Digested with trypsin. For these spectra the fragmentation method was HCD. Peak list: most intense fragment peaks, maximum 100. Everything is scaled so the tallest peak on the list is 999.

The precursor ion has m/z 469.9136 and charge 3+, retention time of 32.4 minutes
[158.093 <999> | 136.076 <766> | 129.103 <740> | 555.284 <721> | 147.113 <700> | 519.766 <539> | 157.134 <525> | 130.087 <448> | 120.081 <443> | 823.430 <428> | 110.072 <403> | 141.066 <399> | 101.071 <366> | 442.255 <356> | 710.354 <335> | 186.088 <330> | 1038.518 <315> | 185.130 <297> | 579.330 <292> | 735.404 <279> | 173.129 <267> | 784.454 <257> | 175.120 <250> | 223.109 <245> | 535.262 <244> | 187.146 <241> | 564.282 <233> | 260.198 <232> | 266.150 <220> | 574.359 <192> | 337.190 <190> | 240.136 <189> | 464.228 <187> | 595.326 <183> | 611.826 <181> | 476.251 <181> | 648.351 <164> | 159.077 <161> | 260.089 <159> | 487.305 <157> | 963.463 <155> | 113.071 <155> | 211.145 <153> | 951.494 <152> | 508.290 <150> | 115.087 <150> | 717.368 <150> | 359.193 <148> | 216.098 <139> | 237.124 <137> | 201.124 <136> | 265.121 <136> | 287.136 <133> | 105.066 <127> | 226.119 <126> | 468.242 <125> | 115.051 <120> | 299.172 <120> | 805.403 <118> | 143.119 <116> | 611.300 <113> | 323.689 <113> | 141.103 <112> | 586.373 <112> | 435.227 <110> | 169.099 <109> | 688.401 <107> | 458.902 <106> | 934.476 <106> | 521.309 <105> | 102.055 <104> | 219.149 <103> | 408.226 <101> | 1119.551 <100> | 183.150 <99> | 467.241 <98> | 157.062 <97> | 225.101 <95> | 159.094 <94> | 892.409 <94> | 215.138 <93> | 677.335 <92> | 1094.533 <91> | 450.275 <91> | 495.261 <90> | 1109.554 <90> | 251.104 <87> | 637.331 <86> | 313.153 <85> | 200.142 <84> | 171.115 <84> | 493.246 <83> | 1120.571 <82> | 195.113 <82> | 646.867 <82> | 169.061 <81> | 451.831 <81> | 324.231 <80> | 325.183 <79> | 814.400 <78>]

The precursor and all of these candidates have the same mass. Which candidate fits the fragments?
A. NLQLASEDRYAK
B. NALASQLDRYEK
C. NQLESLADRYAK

Best fit: B
Matched b and y ion counts: 1 for A, 13 for B and 1 for C.

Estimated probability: 0.99
Peak labels:
a2+: 158.09
imm(Y): 136.08
y1-H2O+: 129.10
y9++: 555.28
y1+: 147.11
y8++: 519.77
y1-NH3+: 130.09
y6+: 823.43
imm(Q): 101.07
y5+: 710.35
b2+: 186.09
y8+: 1038.52
y4+: 595.33
y10++: 611.83
y7++: 476.25
y7+: 951.49
internal ASQ: 287.14
b3+: 299.17
y7-NH3+: 934.48
imm(E): 102.06
y7-H2O++: 467.24
y9+: 1109.55
b2-NH3+: 169.06